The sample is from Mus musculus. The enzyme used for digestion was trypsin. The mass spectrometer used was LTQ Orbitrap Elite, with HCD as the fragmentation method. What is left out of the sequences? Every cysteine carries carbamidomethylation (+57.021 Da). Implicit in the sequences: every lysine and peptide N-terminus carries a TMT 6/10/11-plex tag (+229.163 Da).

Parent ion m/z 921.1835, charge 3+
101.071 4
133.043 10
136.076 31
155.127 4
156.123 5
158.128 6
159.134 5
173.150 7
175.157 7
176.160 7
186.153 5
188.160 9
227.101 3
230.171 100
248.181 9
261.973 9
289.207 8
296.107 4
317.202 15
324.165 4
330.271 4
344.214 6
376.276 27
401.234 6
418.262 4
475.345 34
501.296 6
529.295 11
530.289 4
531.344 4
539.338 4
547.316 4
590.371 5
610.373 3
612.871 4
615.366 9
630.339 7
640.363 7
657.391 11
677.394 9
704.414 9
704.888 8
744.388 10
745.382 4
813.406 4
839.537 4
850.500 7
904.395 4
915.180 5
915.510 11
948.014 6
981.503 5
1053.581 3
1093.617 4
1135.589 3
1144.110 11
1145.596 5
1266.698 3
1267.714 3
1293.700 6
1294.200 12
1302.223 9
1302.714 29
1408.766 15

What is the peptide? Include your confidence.
SPSRPLPEVTDEYKNDVK
Est. probability: 0.99

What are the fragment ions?
* 136.076 = Y immonium
* 227.101 = internal PE
* 230.171 = intact tag
* 289.207 = a1
* 317.202 = b1
* 376.276 = y1
* 475.345 = y2
* 531.344 = y5(2+)
* 547.316 = b8(2+)
* 590.371 = y3
* 612.871 = y6(2+)
* 640.363 = b4-NH3
* 657.391 = b4
* 677.394 = y7(2+)
* 704.414 = y4
* 704.888 = b11(2+)
* 850.500 = b6-NH3
* 915.180 = prec-H2O(3+)
* 915.510 = prec-NH3(3+)
* 948.014 = y12(2+)
* 1093.617 = b8
* 1135.589 = b16-NH3(2+)
* 1144.110 = b16(2+)
* 1408.766 = b11

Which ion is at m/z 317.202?
m/z 317.202 is due to b1, that is, the first residue (S), charge 1+.